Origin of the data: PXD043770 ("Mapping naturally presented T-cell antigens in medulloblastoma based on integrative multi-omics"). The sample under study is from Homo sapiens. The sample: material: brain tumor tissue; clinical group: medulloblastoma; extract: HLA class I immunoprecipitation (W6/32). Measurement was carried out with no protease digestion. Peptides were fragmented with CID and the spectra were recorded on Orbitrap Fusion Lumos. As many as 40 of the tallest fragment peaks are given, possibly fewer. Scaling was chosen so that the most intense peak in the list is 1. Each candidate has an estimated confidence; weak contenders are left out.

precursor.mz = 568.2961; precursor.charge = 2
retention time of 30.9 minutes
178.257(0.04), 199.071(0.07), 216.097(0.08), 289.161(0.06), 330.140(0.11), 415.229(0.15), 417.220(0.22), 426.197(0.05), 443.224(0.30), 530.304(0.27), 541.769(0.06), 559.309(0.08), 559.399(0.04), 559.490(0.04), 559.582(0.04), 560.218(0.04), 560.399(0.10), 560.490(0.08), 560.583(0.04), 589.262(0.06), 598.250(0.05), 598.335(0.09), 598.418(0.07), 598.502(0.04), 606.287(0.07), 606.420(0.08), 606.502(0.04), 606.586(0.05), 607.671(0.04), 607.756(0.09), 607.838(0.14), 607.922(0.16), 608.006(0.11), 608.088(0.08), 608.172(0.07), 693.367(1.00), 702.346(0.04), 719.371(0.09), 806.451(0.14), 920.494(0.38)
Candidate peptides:
* SQNIYIQNR 99%
Modified residues: none
Chemical formula: C48H78N16O16
Calculated mass: 1134.5782 Da
Error: -0.5 ppm
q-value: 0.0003
Neutral mass: 1134.578 Da
Stretches of unproven order: S1-Q2, N8-R9
Peak labels: 289.161 y2, 417.220 y3, 530.304 y4, 693.367 y5, 806.451 y6, 920.494 y7, 216.097 b2, 330.140 b3, 443.224 b4, 606.287 b5, 719.371 b6, 199.071 b2-17, 426.197 b4-17, 589.262 b5-17, 702.346 b6-17, 415.229 a4